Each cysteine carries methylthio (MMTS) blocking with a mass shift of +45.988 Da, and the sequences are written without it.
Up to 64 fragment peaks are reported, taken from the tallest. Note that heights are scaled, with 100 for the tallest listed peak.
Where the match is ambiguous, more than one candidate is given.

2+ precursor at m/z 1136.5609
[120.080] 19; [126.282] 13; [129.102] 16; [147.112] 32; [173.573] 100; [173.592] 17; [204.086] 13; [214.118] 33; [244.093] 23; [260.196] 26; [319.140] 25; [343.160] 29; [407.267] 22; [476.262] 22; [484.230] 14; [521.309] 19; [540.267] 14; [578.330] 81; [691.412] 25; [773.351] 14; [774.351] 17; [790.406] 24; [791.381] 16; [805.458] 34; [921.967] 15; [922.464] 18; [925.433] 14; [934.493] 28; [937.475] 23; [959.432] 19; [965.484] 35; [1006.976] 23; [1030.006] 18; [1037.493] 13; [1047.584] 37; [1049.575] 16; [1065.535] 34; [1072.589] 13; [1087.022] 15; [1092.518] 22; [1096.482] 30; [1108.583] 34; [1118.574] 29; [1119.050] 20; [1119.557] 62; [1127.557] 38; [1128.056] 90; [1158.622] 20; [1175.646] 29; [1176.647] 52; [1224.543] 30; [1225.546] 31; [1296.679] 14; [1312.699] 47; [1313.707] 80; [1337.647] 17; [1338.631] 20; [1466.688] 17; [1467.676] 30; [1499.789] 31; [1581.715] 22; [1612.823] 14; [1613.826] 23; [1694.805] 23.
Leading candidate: VNESTQNWHQ(deam)LENIGNFIK
Assignment confidence: 0.90
Also possible: none close
Modified residues: deamidation on Q10
Formula: C100H150N28O33
Calculated monoisotopic mass: 2271.0920 Da
Precursor error: +6.7 ppm
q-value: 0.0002
Species: Mus musculus
Measured neutral mass: 2271.107 Da
Residues the ladder does not order: T5-Q6
Interpreted peaks: 120.080 imm. F | 129.102 y1-18 | 147.112 y1 | 214.118 b2 | 244.093 NE internal | 260.196 y2 | 343.160 b3 | 407.267 y3 | 521.309 y4 | 578.330 y5 | 691.412 y6 | 773.351 b7 | 805.458 y7 | 921.967 y15^2 | 922.464 y15^2 isotope | 934.493 y8 | 959.432 b8 | 965.484 y16^2 | 1006.976 b17^2 | 1030.006 y17^2 | 1047.584 y9 | 1087.022 y18^2 | 1096.482 b9 | 1127.557 prec-18^2 | 1128.056 prec-17^2 | 1158.622 y10-18 | 1176.647 y10 | 1225.546 b10 | 1296.679 y11-17 | 1313.707 y11 | 1338.631 b11 | 1467.676 b12 | 1499.789 y12 | 1581.715 b13 | 1613.826 y13 | 1694.805 b14

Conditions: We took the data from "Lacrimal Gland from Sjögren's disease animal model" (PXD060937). In terms of species, the sample is from Mus musculus. The study compares the lacrimal gland proteome of a mouse model of Sjögren's disease and aqueous-deficient dry eye with wild-type control mice. Lacrimal glands from 38-week-old male NOD-derived NOR/LtJ mice and age- and sex-matched BALB/c controls were analysed by label-free quantitative proteomics. Sample conditions: material: lacrimal gland; strain: NOR/LtJ (NOD-derived); health: Sjögren's disease model (dry eye); time: 38 weeks of age; extract: urea lysate, S-Trap tryptic digest. The protease here was trypsin. Note that the data were acquired on Orbitrap Fusion ETD with HCD fragmentation.